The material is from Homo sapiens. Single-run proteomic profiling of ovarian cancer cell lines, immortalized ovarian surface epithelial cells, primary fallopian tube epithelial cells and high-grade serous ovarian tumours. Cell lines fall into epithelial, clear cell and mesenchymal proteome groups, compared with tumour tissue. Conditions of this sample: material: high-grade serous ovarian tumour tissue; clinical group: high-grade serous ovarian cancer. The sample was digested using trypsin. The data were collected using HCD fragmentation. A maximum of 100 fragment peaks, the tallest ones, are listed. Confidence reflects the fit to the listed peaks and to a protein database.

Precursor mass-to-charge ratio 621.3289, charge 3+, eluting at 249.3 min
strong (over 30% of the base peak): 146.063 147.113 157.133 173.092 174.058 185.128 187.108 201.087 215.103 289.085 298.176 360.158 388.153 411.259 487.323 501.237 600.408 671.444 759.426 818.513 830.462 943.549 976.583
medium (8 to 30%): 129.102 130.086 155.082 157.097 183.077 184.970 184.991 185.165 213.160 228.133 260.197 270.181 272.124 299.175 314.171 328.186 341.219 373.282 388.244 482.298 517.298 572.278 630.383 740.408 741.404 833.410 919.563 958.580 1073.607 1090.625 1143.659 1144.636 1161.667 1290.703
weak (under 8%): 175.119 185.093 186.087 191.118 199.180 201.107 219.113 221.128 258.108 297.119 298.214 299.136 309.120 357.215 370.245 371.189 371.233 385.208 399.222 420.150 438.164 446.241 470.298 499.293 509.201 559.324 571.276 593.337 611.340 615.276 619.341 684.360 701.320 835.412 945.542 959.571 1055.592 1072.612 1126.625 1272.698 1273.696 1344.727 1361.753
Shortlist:
- [Acetyl]-MDVLAEANGTFALNLLK [very strong]
Calculated monoisotopic mass: 1860.9655 Da | Residues whose order the peaks leave open: none
Identified fragments: 129.102 [y1-H2O] | 130.086 [y1-NH3] | 146.063 [a1] | 147.113 [y1] | 157.133 [internal-LA-CO] | 173.092 [internal-AE-CO] | 174.058 [b1] | 183.077 [internal-AE-H2O] | 185.128 [internal-LA] | 185.165 [internal-VL-CO] | 186.087 [internal-AN] | 187.108 [internal-DV-CO] | 191.118 [internal-FA-CO] | 201.087 [internal-AE] | 213.160 [internal-VL] | 215.103 [internal-DV] | 219.113 [internal-FA] | 228.133 [internal-LN] | 260.197 [y2] | 272.124 [internal-AEA] | 289.085 [b2] | 314.171 [internal-LAE] | 328.186 [internal-DVL] | 341.219 [internal-LNL] | 360.158 [a3] | 373.282 [y3] | 385.208 [internal-LAEA] | 388.153 [b3] | 399.222 [internal-DVLA] | 446.241 [internal-FALN] | 470.298 [y4-NH3] | 487.323 [y4] | 501.237 [b4] | 572.278 [b5] | 600.408 [y5] | 671.444 [y6] | 701.320 [b6] | 818.513 [y7] | 919.563 [y8] | 958.580 [y9-H2O] | 976.583 [y9] | 1072.612 [y10-H2O] | 1073.607 [y10-NH3] | 1090.625 [y10] | 1143.659 [y11-H2O] | 1144.636 [y11-NH3] | 1161.667 [y11] | 1272.698 [y12-H2O] | 1290.703 [y12] | 1361.753 [y13]